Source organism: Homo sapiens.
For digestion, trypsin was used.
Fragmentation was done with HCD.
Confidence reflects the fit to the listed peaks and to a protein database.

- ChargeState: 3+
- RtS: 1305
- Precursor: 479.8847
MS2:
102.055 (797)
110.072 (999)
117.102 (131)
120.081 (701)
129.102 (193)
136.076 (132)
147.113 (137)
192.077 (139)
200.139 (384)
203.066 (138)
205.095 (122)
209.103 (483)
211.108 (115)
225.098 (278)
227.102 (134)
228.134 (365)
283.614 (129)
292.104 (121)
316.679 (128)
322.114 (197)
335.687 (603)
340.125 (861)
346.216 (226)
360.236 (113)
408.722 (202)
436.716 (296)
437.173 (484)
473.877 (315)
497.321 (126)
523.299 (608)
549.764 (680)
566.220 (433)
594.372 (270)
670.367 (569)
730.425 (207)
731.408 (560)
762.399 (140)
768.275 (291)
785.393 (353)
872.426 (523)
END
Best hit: HSDPESDFYRGK 99%
Chemical formula: C62H88N18O22
Calculated monoisotopic mass: 1436.6321 Da
Share of listed intensity explained: 73%
Organism: Homo sapiens
Observed mass: 1436.632 Da
Order not fixed by the main ion series: H1-S2, R10-G11
Fragment assignments: {"102.055": "imm. E", "110.072": "imm. H", "120.081": "imm. F", "129.102": "y1-H2O", "136.076": "imm. Y", "147.113": "y1", "203.066": "internal-SD", "225.098": "b2", "227.102": "internal-PE", "283.614": "b5 2+", "322.114": "b3-H2O", "335.687": "y5 2+", "340.125": "b3", "360.236": "y3", "436.716": "y7 2+", "437.173": "b4", "473.877": "precursor-H2O 3+", "523.299": "y4", "549.764": "y9 2+", "566.220": "b5", "670.367": "y5", "768.275": "b7", "785.393": "y6", "872.426": "y7"}